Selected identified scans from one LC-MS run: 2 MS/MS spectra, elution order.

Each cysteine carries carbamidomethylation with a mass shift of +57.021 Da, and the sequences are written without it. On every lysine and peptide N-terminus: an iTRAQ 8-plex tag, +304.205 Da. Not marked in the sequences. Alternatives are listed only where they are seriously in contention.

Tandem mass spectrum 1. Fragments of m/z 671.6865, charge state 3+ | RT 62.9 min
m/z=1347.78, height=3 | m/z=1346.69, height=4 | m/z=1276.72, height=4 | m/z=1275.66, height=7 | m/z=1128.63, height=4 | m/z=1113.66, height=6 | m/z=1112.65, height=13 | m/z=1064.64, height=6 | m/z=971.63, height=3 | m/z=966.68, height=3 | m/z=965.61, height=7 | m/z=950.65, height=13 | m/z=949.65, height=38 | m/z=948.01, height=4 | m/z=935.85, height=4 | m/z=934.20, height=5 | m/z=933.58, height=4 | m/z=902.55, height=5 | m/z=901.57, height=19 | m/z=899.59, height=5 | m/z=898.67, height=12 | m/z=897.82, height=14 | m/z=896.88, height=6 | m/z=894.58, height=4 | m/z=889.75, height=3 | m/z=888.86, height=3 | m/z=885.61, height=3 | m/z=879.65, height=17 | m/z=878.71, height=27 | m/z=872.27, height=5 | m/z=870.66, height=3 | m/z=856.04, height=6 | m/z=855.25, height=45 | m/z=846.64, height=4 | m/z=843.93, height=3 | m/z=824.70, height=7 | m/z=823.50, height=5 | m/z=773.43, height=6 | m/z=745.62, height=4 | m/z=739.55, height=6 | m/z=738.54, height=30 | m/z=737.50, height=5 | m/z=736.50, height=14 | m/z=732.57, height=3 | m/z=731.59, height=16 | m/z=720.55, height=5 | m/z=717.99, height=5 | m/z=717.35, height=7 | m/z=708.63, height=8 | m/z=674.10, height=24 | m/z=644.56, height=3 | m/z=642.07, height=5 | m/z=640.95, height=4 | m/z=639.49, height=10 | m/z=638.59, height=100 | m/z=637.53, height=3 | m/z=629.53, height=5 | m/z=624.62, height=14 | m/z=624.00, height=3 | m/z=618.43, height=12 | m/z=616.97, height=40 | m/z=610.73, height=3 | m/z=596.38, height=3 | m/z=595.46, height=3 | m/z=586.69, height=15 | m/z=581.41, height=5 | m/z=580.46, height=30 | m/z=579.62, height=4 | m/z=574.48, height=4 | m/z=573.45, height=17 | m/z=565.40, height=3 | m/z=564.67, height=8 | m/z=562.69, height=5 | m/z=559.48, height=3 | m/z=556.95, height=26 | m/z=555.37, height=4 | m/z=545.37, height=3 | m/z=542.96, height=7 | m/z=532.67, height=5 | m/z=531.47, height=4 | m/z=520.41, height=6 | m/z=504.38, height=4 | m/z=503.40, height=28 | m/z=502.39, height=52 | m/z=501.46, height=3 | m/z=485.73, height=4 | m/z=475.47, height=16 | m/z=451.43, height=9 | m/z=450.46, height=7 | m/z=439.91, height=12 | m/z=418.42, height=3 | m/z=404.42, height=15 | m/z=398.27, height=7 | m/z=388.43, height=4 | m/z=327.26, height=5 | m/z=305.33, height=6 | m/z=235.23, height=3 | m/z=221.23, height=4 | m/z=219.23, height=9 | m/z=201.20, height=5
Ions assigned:
580.46  y2
738.54  y4
901.57  y5
451.43  y5^2
1064.64  y6
642.07  y8^2
404.42  b1
618.43  b3
731.59  b4
878.71  b5
439.91  b5^2
949.65  b6
1112.65  b7
556.95  b7^2
1275.66  b8
638.59  b8^2
1346.69  b9
674.10  b9^2
933.58  b11^2
720.55  y4-18
708.63  b10-18^2
475.47  a2 or b6^2
581.41  y2 M+1
732.57  b4 M+1
739.55  y4 M+1
879.65  b5 M+1
902.55  y5 M+1
950.65  b6 M+1
1113.66  b7 M+1
1276.72  b8 M+1
1347.78  b9 M+1
Best candidate: VVDLM[Oxidation]AYM[Dioxidation]ASKE (90%)
Bond coverage: 10 of 11

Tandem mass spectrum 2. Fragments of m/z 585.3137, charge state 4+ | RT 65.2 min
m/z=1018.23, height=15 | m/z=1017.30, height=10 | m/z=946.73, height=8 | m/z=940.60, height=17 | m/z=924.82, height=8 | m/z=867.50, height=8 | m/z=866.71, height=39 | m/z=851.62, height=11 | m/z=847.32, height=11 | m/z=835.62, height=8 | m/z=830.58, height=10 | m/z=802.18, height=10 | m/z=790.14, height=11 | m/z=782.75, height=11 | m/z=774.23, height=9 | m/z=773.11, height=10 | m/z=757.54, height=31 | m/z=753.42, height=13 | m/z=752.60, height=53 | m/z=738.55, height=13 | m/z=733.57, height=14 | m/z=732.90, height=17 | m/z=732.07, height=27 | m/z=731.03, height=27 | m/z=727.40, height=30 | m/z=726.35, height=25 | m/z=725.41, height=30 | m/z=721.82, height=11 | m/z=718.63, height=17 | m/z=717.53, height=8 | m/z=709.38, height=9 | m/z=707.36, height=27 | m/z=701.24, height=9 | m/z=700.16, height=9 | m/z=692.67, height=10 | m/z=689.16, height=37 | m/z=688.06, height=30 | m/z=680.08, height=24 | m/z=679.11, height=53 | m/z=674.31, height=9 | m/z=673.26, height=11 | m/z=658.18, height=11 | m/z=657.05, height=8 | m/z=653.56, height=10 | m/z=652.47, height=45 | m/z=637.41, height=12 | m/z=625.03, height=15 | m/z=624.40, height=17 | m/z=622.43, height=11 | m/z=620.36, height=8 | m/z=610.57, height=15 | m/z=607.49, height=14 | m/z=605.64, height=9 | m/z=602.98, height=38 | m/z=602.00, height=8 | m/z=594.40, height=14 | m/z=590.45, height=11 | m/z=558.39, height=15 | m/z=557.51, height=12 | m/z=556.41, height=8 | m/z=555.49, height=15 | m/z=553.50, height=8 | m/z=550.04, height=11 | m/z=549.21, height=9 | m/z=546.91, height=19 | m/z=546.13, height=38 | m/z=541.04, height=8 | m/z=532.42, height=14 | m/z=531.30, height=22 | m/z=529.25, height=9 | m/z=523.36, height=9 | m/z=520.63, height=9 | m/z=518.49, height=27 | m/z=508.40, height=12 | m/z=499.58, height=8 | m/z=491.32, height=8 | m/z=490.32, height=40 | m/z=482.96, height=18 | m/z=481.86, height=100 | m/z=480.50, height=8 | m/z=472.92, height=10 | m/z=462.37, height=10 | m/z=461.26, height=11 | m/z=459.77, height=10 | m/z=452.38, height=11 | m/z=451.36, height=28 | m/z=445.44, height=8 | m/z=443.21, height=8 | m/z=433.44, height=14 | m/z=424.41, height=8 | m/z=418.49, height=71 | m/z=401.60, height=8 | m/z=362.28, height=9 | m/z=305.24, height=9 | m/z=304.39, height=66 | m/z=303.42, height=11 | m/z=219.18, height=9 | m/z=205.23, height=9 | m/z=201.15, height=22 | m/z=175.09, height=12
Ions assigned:
175.09  y1
607.49  y2
304.39  y2^2
835.62  y4
418.49  y4^2
624.40  y8^2
689.16  y9^2
757.54  y10^2
851.62  y12^2
924.82  y13^2
362.28  b1
490.32  b2
637.41  b3
546.13  b7^2
602.98  b8^2
652.47  b9^2
688.06  b10^2
752.60  b11^2
802.18  b12^2
866.71  b13^2
946.73  y5-18
620.36  b3-17
679.11  b10-18^2
491.32  b2 M+1
Best candidate: GQFSTDELVAEVEKR with a sodium ion in place of a proton (+21.982 Da) (unlocalised) (90%)

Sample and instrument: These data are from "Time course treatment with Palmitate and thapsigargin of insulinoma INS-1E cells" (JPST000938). Source organism: Rattus rattus. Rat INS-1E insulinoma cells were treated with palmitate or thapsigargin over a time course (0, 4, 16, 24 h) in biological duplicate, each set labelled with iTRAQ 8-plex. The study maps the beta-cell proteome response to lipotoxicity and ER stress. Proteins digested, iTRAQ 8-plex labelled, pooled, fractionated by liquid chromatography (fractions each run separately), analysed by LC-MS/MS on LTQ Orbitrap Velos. Recorded for this sample: material: INS-1E insulinoma cells; strain: INS-1E. The digesting enzyme was trypsin. Note that the data were acquired on LTQ Orbitrap Velos with CID fragmentation. Fragment m/z values are accurate only to about 0.5.